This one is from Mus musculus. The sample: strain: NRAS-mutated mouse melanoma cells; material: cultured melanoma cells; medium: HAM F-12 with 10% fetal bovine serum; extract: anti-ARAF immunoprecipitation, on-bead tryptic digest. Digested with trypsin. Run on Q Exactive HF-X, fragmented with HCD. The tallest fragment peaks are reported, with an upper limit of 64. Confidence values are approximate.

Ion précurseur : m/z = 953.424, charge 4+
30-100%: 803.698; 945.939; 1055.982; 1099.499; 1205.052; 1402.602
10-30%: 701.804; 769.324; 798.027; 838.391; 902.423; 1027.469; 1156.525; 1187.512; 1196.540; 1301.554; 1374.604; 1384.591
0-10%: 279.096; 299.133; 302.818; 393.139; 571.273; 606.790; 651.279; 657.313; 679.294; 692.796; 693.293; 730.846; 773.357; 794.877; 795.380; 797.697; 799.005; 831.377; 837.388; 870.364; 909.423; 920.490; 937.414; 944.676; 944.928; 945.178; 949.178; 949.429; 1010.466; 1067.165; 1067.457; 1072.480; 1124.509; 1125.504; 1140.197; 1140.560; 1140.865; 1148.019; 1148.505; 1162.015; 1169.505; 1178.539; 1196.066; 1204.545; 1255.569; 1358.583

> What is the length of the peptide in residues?
34 residues in total.

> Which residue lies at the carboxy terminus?
Arginine, written R.

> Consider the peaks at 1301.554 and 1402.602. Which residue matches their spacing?
The step is 101.048; threonine (T) has residue mass 101.048 and matches it.

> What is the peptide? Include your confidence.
{"GGYDGYRPSFSNTPNSGYSQSQFTAPRDYSGYQR": 0.99}

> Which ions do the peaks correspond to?
| m/z | ion |
|---|---|
| 773.357 | y6 |
| 571.273 | y9++ +PRD |
| 606.790 | y10++ +A |
| 657.313 | y11++ +T |
| 730.846 | y12++ +F |
| 794.877 | y13++ +Q |
| 838.391 | y14++ +S |
| 902.423 | y15++ +Q |
| 945.939 | y16++ +S |
| 1027.469 | y17++ +Y |
| 1055.982 | y18++ +G |
| 1099.499 | y19++ +S |
| 1156.525 | y20++ +N |
| 1205.052 | y21++ +P |
| 803.698 | y21+++ |
| 1255.569 | y22++ +T |
| 837.388 | y22+++ |
| 1140.197 | y30+++ |
| 1178.539 | y31+++ +D |
| 393.139 | b4 |
| 769.324 | b7 +GYR |
| 1187.512 | b11 |
| 1301.554 | b12 +N |
| 651.279 | b12++ |
| 1402.602 | b13 +T |
| 701.804 | b13++ |
| 870.364 | y7-H2O |
| 1124.509 | y9-NH3 |
| 1196.540 | y21-NH3++ |
| 1169.505 | b11-H2O |
| 1384.591 | b13-H2O |
| 692.796 | b13-H2O++ |
| 693.293 | b13-NH3++ |
| 1374.604 | a13 |
| 949.178 | precursor-NH3++++ |
| 279.096 | internal-YD |
| 299.133 | internal-PNS |
| 795.380 | y13++ isotope |
| 949.429 | precursor-NH3++++ isotope |
| 1125.504 | y9-NH3 isotope |

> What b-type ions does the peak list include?
b4, b7, b11, b12 and b13.